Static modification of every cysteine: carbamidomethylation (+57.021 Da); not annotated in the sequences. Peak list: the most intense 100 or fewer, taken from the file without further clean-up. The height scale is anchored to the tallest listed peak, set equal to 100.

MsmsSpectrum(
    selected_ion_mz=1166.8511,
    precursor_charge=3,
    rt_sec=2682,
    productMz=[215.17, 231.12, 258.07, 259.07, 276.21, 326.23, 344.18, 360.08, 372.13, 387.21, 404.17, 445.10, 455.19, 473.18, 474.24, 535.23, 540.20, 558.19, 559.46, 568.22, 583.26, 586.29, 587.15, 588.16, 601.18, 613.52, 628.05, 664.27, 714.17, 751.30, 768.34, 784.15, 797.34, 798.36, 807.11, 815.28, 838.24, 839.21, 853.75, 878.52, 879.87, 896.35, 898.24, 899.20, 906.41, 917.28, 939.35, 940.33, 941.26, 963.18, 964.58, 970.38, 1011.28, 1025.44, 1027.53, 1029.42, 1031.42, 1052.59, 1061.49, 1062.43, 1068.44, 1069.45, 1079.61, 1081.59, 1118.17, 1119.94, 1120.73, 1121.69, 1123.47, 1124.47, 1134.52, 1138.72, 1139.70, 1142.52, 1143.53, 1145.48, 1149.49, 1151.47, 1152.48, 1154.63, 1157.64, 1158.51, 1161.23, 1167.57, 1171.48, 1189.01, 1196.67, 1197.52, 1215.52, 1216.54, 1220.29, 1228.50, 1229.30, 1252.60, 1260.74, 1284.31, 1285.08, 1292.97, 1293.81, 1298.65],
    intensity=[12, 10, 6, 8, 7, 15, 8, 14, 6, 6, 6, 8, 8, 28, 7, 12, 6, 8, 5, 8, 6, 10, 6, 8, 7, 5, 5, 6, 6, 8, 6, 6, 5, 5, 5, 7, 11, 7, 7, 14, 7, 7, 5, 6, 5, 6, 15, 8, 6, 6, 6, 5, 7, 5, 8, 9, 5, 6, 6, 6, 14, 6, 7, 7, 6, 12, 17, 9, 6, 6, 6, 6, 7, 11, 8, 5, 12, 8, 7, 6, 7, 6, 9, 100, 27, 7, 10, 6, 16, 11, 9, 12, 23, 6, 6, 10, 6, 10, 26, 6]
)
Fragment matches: 276.21 y2+; 404.17 y3+; 535.23 y4+; 664.27 y5+; 751.30 y6+; 838.24 y7+; 939.35 y8+; 1068.44 y9+; 1215.52 y10+; 1061.49 y18++; 1171.48 y20++; 1228.50 y21++; 1292.97 y22++; 215.17 b2+; 344.18 b3+; 473.18 b4+; 586.29 b5+; 1157.64 b10+; 1142.52 b20++; 259.07 y2-NH3+; 387.21 y3-NH3+; 455.19 b4-H2O+; 797.34 b7-H2O+; 474.24 b4+ iso1; 839.21 y7+ iso1; 940.33 y8+ iso1; 1069.45 y9+ iso1; 1216.54 y10+ iso1
Peptide matches:
  LTEELQTVENGYHDN[Deamidated]PTLEVM[Oxidation]ETSSEMQEK: 35%
  LTEELQTVEN[Deamidated]GYHDNPTLEVM[Oxidation]ETSSEMQEK: 35%
  another sequence or form: 30%
Too few site-determining ions to place the modification firmly.

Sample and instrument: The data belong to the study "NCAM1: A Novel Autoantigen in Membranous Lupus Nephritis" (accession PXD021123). Organism: Homo sapiens. The digest was prepared with trypsin. Run on Orbitrap Fusion Lumos, fragmented with HCD. Low-resolution MS/MS; allow 0.5 m/z on fragment masses.